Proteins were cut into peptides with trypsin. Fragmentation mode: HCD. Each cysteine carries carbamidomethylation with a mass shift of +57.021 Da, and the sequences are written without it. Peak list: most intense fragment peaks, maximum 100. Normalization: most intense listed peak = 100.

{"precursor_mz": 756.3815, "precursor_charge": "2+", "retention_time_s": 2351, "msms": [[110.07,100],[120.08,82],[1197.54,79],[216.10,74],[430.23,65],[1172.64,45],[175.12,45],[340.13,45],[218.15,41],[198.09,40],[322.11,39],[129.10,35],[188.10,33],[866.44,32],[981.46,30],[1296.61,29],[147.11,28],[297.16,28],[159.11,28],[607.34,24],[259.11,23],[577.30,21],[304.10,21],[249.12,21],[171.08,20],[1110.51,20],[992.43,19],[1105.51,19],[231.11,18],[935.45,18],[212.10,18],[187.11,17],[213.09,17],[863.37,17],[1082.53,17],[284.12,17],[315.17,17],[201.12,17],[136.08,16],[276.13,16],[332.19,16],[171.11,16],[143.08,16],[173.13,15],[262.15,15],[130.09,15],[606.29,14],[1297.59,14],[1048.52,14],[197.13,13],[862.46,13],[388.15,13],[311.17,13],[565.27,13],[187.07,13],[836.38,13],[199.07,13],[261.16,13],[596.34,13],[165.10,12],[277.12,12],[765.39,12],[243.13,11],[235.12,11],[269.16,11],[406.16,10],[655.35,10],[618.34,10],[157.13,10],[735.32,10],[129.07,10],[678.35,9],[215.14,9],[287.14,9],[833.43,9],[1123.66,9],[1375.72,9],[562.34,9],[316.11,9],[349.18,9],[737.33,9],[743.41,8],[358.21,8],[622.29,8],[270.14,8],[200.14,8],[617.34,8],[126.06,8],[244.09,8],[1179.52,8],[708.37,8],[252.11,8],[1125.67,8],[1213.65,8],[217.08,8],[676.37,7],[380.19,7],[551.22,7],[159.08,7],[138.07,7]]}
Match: DSHPNVSVVFPDAK
Estimated probability: 99%
Also possible: nothing close
Monoisotopic mass: 1510.7416 Da; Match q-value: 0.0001; Measured neutral mass: 1510.748 Da; Order not fixed by the main ion series: D1-S2, P4-N5, P11-D12
Assigned peaks: H immonium 110.07, F immonium 120.08, y4 430.23, y11 1172.64, b3 340.13, y2 218.15, b3-H2O 322.11, y1-H2O 129.10, y1 147.11, y5 577.30, b9 935.45, b10 1082.53, internal PDA 284.12, y3-H2O 315.17, y2-NH3 201.12, y1-NH3 130.09, y8 862.46, internal PNV 311.17, b8 836.38, internal PNVSVV 596.34, y12^2 655.35, b7 737.33, y2-H2O 200.14, y6 676.37, b5 551.22